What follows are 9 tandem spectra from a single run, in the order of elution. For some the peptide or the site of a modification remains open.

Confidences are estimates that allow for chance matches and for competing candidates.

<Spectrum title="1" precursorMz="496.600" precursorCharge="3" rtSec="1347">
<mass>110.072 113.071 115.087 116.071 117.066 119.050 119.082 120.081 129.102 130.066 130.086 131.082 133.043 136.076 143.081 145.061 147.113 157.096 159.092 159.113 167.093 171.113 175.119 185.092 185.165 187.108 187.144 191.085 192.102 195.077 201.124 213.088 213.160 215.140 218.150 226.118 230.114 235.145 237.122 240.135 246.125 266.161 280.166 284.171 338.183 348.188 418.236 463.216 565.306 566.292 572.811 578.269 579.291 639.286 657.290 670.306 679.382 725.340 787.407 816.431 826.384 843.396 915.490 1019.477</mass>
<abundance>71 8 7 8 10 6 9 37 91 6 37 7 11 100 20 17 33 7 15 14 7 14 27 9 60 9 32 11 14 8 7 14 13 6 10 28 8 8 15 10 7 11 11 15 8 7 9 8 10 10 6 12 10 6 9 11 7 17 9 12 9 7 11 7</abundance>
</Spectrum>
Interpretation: (+42.01)-STITQKEQFVHK [very likely]
Calculated monoisotopic mass: 1486.7780 Da; Organism: Elysia crispata
Annotated peaks: 110.072 = H immonium, 120.081 = F immonium, 129.102 = y1-H2O, 130.086 = y1-NH3, 147.113 = y1, 213.088 = b2-H2O, 266.161 = y2-H2O, 284.171 = y2, 572.811 = y9++, 787.407 = y6, 915.490 = y7

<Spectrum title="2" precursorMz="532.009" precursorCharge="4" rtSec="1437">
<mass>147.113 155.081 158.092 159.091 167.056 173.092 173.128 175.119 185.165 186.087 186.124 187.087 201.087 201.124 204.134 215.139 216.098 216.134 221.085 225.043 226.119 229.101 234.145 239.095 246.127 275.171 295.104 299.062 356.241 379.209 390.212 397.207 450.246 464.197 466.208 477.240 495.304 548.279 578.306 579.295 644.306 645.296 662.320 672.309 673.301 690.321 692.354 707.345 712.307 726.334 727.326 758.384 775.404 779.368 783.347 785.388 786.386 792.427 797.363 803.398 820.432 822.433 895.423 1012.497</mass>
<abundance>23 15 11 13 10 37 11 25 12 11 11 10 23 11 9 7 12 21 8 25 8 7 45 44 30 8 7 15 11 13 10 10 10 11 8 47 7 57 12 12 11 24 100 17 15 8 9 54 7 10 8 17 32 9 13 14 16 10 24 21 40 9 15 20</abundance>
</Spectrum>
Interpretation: AEQSGDRANAISKAEEAYSK [very likely]
Calculated monoisotopic mass: 2124.0083 Da; Organism: Elysia crispata
Annotated peaks: 147.113 = y1, 173.092 = a2, 201.087 = b2, 216.134 = y2-H2O, 234.145 = y2, 397.207 = y3, 726.334 = y6, 797.363 = y7, 1012.497 = y9
Probable second peptide in the scan: LQHAQELLNASQSR, charge 3, m/z 532.28; its peaks: 175.119 = y1, 379.209 = b3, 390.212 = y3, 450.246 = b4, 477.240 = y4, 548.279 = y5, 578.306 = b5, 662.320 = y6, 707.345 = b6, 775.404 = y7, 820.432 = b7

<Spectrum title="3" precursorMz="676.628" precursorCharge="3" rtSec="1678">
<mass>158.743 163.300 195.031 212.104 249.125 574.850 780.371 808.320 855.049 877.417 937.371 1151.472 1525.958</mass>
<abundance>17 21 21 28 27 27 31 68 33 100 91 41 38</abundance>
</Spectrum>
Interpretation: SGGGRYDDEVDPNSEQFR [toss-up]
Annotated peaks: 212.104 = int. PN, 780.371 = y6, 808.320 = b8, 877.417 = y7, 937.371 = b9, 1151.472 = b11

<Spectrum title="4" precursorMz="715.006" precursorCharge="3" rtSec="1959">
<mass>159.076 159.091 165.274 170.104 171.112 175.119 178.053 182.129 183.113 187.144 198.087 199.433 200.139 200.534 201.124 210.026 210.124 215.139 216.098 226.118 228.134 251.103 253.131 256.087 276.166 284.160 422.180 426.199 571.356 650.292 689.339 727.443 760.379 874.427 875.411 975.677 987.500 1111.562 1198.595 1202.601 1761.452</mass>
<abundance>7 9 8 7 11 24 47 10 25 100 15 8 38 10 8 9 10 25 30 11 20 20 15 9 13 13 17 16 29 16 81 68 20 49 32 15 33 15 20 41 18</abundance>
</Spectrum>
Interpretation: TLSADGEEAASSC(+57.02)HPQLITR [very likely]
Calculated monoisotopic mass: 2142.0011 Da; Organism: Elysia crispata
Annotated peaks: 175.119 = y1, 187.144 = a2, 215.139 = b2, 276.166 = y2, 284.160 = b3-H2O, 727.443 = y6, 1111.562 = y9, 1198.595 = y10

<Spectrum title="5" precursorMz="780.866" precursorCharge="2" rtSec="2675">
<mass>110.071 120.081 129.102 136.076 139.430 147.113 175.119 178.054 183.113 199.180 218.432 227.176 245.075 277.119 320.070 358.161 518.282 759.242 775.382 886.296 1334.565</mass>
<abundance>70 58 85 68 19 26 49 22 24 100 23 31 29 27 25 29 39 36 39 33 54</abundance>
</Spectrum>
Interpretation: LLDEEDAAADLEEK [very likely]
Calculated monoisotopic mass: 1559.7203 Da; Organism: Elysia crispata
Annotated peaks: 129.102 = y1-H2O, 147.113 = y1, 199.180 = a2, 227.176 = b2, 358.161 = int. LDE, 518.282 = y4, 775.382 = y7, 1334.565 = y12

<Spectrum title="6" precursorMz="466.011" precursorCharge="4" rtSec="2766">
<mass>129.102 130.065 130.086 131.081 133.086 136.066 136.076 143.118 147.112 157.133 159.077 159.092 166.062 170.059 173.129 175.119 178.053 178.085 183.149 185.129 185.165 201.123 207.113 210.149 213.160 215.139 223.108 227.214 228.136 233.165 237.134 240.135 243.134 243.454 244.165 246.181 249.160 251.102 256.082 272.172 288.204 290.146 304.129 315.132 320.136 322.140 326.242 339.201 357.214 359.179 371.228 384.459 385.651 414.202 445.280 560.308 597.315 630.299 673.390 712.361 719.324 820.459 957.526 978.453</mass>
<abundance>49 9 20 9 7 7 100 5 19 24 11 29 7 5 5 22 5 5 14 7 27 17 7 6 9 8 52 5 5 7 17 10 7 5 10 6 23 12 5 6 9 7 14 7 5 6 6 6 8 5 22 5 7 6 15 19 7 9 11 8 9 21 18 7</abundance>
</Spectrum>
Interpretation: LASYIEKVHFLDAQVK [near certain]
Calculated monoisotopic mass: 1860.0145 Da; Organism: Elysia crispata
Annotated peaks: 129.102 = y1-H2O, 130.086 = y1-NH3, 136.076 = Y immonium, 147.112 = y1, 157.133 = a2, 185.129 = b2, 244.165 = a3, 246.181 = y2, 304.129 = int. ASY-H2O, 315.132 = int. DAQ, 322.140 = int. ASY, 357.214 = y3-NH3, 371.228 = int. IEK, 414.202 = int. DAQV, 445.280 = y4, 560.308 = y5, 673.390 = y6, 820.459 = y7, 957.526 = y8

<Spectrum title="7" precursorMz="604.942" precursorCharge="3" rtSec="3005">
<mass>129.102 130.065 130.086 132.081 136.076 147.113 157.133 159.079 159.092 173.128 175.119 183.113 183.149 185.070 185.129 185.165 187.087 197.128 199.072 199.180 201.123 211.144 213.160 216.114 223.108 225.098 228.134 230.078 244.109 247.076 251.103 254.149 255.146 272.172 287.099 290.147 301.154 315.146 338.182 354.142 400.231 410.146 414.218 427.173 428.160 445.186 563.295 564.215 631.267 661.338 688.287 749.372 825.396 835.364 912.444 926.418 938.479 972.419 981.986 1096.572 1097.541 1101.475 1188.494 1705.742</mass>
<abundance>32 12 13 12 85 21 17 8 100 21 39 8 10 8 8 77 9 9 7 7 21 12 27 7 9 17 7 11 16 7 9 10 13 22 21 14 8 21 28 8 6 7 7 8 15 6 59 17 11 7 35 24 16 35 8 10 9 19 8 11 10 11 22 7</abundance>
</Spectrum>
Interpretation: SHIPMGYDYWYQPR [near certain]
Calculated monoisotopic mass: 1811.8090 Da
Annotated peaks: 136.076 = Y immonium, 159.092 = W immonium, 175.119 = y1, 225.098 = b2, 255.146 = y2-NH3, 272.172 = y2, 338.182 = b3, 400.231 = y3, 563.295 = y4, 564.215 = int. PMGYD, 749.372 = y5, 912.444 = y6

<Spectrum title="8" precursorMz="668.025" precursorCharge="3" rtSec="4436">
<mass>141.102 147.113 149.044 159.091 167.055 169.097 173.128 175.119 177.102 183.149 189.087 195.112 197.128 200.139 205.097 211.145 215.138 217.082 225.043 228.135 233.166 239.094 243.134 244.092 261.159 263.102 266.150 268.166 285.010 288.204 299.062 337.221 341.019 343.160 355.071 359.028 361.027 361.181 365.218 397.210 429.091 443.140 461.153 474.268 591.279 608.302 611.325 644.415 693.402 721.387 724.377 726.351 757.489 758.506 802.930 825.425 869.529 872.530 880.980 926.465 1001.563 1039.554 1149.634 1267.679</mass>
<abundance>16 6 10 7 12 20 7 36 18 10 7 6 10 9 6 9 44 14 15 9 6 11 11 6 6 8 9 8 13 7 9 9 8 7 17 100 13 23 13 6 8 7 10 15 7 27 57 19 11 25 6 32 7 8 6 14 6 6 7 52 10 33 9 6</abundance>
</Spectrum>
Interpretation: ELPPAVENLLTVDHLADR [near certain]
Calculated monoisotopic mass: 2001.0531 Da; Organism: Elysia crispata
Annotated peaks: 175.119 = y1, 215.138 = a2, 243.134 = b2, 266.150 = int. PPA, 268.166 = int. PAV, 343.160 = int. VEN, 361.181 = y3, 365.218 = int. PPAV, 397.210 = int. PAVE, 474.268 = y4, 608.302 = int. PPAVEN, 611.325 = y5, 726.351 = y6, 825.425 = y7, 926.465 = y8, 1039.554 = y9

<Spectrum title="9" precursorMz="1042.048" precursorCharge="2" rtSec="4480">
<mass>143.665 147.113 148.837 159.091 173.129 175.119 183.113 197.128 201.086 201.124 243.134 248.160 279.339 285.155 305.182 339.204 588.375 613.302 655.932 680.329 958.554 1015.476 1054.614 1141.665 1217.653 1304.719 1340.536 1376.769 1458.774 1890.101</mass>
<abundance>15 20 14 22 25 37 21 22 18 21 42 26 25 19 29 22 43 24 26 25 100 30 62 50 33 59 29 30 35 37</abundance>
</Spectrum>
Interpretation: YGINLM(+15.99)AYSPLQQGLLTGK [very likely]
Calculated monoisotopic mass: 2082.0820 Da; Organism: Elysia crispata
Annotated peaks: 147.113 = y1, 285.155 = int. GIN, 305.182 = y3, 339.204 = int. PLQ, 588.375 = y6, 1054.614 = y10, 1141.665 = y11, 1304.719 = y12

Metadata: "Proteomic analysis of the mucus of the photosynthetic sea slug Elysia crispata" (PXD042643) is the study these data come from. organism=Elysia crispata. Sample details: material: mucus; time: adult. For digestion, trypsin was used. Tandem mass spectra were obtained on Q Exactive by means of HCD fragmentation.